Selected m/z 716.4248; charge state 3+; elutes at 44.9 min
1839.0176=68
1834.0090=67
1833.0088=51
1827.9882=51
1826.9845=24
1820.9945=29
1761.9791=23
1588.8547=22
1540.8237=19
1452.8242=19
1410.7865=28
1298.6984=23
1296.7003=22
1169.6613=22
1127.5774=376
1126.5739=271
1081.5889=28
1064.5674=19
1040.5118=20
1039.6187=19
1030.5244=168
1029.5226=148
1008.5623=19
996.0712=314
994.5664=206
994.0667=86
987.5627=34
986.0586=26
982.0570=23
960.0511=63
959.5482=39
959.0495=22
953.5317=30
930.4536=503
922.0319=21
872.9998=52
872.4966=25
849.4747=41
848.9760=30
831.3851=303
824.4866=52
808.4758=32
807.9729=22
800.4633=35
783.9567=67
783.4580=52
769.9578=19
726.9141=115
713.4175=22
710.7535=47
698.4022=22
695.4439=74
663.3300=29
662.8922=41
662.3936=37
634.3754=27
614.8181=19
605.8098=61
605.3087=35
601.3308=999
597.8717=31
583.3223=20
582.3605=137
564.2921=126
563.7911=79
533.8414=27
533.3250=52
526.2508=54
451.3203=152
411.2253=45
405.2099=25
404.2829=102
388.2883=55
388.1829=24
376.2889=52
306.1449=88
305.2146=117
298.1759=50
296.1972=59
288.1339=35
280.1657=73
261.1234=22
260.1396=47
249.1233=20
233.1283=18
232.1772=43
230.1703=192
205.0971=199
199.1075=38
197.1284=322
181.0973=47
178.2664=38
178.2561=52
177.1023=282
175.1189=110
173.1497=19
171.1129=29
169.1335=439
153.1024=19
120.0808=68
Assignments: 451.3203 = y1; 582.3605 = y2; 695.4439 = y3; 824.4866 = y4; 953.5317 = y5; 1081.5889 = y6; 807.9729 = y8++; 872.4966 = y9++; 404.2829 = b1; 533.3250 = b2; 634.3754 = b3; 533.8414 = b4++; 597.8717 = b5++; 662.3936 = b6++; 1452.8242 = b7; 726.9141 = b7++; 783.4580 = b8++; 848.9760 = b9++; 1064.5674 = y6-NH3; 376.2889 = a1; 710.7535 = precursor-NH3+++; 305.2146 = tag ion; 662.8922 = b6++ M+1; 783.9567 = b8++ M+1; 808.4758 = y8++ M+1; 849.4747 = b9++ M+1; 872.9998 = y9++ M+1
Rank 1: (+304.21)-VETK(+304.21)QEEIMK(+304.21)
Chance of being right: 0.90
PTMs: a TMTpro tag on the N-terminus, a TMTpro tag on K4 and a TMTpro tag on K10
Elemental formula: C76[13C]21H166N16[15N]6O28S
Theoretical neutral mass: 2146.2489 Da
Bond coverage: 9 of 9
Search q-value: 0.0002
Protein match: Caveolae-associated protein 4 (Cavin4, A2AMM0)
Protein positions: 117-126
Organism: Mus musculus
Observed mass: 2146.253 Da

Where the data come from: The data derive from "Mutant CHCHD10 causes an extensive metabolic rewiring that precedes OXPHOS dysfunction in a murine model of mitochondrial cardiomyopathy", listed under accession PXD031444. The biological material was derived from Mus musculus. Recorded for this sample: material: heart. The peptides result from digestion with trypsin. Instrument and fragmentation method: Orbitrap Fusion Lumos, HCD.